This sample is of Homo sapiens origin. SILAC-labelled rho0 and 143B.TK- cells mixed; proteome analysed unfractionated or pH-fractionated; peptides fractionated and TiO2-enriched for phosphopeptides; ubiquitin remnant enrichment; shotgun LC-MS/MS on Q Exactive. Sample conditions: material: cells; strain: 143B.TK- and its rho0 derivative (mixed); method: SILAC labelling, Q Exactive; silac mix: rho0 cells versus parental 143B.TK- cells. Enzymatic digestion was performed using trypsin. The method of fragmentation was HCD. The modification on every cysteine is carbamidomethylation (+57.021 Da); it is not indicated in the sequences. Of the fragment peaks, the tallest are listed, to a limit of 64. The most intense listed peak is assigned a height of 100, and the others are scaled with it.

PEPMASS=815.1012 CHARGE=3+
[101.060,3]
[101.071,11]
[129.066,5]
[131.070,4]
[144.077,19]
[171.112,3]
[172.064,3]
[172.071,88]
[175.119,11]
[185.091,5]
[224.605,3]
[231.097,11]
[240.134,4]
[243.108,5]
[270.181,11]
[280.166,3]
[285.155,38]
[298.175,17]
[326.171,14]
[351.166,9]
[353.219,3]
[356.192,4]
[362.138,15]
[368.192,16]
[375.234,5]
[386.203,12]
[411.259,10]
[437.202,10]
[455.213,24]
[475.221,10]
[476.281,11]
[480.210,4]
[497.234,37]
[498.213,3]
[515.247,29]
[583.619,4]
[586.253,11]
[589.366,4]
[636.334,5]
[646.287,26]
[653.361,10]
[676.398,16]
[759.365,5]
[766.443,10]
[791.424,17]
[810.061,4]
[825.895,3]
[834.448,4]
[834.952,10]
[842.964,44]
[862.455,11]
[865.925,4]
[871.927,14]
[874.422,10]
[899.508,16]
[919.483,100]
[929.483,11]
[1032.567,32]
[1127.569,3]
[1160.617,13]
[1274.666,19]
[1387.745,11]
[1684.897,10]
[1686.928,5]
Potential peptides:
1. (+43.01)-QLTEMLPSILNQLGADSLTSLR, 99%
Mods: carbamylation on the N-terminus
Monoisotopic mass: 2442.2788 Da
Matched intensity: 78%
Bonds covered: 18 of 21
Protein match: Transcription factor BTF3 (BTF3, P20290)
Order taken from the database: P7-I9, S20-L21
Annotated peaks: y(1) 175.119, y(3) 375.234, y(4) 476.281, y(5) 589.366, y(6) 676.398, y(7) 791.424, y(8) 862.455, y(9) 919.483, y(10) 1032.567, y(11) 1160.617, y(12) 1274.666, y(13) 1387.745, y(16)++ 842.964, y(17)++ 899.508, b(1) 172.071, b(2) 285.155, b(3) 386.203, b(4) 515.247, b(5) 646.287, b(6) 759.365, y(16)-NH3++ 834.448, b(3)-H2O 368.192, b(4)-H2O 497.234, b(4)-NH3 498.213, a(1) 144.077, int. GA 129.066, int. LG 171.112, int. PS 185.091, int. TE 231.097, int. NQ 243.108, int. LPS-H2O 280.166, int. LPS 298.175, int. LNQ 356.192, int. TEM 362.138, int. LPSI 411.259, int. LTEM 475.221, int. PSILNQ 653.361, imm Q 101.071